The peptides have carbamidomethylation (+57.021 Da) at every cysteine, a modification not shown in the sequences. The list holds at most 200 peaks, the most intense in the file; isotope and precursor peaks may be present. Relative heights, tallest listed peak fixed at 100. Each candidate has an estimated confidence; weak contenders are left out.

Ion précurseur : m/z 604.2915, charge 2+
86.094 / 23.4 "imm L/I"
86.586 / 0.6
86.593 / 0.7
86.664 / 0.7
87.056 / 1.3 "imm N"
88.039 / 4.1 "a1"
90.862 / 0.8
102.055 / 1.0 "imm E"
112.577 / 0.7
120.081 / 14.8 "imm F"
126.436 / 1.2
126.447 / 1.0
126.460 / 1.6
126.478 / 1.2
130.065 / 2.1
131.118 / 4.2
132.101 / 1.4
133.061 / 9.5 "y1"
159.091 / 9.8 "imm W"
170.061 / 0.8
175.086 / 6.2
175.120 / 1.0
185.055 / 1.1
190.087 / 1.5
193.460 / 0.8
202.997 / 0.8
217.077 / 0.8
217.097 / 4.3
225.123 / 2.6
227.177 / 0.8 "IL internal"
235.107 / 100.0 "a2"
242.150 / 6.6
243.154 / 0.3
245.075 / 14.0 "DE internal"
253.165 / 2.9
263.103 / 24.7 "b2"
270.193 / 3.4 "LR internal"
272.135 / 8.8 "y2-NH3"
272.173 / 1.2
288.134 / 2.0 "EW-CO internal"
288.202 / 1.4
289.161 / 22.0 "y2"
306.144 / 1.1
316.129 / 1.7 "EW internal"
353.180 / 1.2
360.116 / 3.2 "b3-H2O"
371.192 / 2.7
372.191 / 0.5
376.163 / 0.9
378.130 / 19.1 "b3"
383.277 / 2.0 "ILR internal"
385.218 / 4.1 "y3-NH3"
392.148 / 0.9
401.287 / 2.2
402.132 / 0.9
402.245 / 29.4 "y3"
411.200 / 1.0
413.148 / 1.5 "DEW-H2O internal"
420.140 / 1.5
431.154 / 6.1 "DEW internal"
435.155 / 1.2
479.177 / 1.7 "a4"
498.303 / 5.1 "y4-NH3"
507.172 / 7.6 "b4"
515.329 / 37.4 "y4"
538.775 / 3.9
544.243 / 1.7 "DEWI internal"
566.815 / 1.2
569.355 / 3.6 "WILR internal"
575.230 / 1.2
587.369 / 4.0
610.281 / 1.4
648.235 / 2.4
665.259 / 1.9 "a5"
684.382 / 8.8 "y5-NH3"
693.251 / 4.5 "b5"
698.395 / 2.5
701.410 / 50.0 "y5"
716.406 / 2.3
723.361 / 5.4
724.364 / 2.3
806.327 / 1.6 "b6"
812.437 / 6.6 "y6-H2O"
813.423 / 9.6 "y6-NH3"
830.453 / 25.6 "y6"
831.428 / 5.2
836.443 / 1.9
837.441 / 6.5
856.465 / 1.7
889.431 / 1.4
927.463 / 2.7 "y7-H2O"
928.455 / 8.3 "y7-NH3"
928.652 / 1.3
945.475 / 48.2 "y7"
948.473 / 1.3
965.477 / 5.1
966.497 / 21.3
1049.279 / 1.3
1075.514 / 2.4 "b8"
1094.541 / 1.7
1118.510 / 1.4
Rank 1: DFDEWILRN
Probability correct: 0.99
Other contenders: nothing close
Monoisotopic mass: 1206.5669 Da; Precursor error: +1.2 ppm; Intensity explained: 79%; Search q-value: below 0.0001; From protein: Amine oxidase domain-containing protein (SMACR_02507, A0A8S8ZV60); Location: 139-147; Cleavage: one end was not made by the enzyme; Order not fixed by the main ion series: D1-F2

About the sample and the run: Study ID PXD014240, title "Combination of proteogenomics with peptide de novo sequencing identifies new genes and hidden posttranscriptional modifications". Material from Sordaria macrospora was analysed. Sample details: strain: R19027 (wild type); genotype: wild type; genome: PRJNA391581; material: mycelium; time: 7 days; medium: BMM liquid medium; method: trypsin digestion, pH 8. Proteins were subjected to digestion with trypsin.